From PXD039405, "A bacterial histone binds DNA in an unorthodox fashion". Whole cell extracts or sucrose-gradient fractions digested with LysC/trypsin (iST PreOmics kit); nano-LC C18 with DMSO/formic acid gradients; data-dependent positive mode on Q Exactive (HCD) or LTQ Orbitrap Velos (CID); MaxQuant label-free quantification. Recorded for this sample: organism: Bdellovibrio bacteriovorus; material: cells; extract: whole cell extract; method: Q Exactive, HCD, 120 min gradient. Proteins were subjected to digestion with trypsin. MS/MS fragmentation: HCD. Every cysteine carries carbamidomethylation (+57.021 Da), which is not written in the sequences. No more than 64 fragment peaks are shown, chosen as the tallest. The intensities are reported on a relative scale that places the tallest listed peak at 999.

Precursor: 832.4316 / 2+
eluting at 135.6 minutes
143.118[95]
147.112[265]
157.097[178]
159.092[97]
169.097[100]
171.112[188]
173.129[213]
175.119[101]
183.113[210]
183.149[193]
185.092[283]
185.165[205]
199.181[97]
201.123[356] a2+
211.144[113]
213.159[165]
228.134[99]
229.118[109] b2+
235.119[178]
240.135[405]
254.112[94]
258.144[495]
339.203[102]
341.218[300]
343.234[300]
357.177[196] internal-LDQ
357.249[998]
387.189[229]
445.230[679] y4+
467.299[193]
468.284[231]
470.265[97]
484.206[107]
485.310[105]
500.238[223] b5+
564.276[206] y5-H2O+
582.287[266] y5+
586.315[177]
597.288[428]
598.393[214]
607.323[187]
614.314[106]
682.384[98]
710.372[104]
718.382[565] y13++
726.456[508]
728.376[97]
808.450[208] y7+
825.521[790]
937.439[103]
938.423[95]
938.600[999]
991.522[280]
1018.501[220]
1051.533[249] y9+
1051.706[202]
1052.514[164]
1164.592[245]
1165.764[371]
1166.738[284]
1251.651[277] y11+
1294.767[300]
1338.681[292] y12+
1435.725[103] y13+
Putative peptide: LDPSSLDQLLHPTLD [0.99]
Molecular formula: C73H118N18O26 | Precursor mass error: +1.3 ppm | Bond coverage: 8 of 14 | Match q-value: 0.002 | From protein: Pyruvate, phosphate dikinase (ppdK, Q6MNT6) | Protein positions: 397-411 | Protein's organism: Bdellovibrio bacteriovorus | Observed mass: 1662.849 Da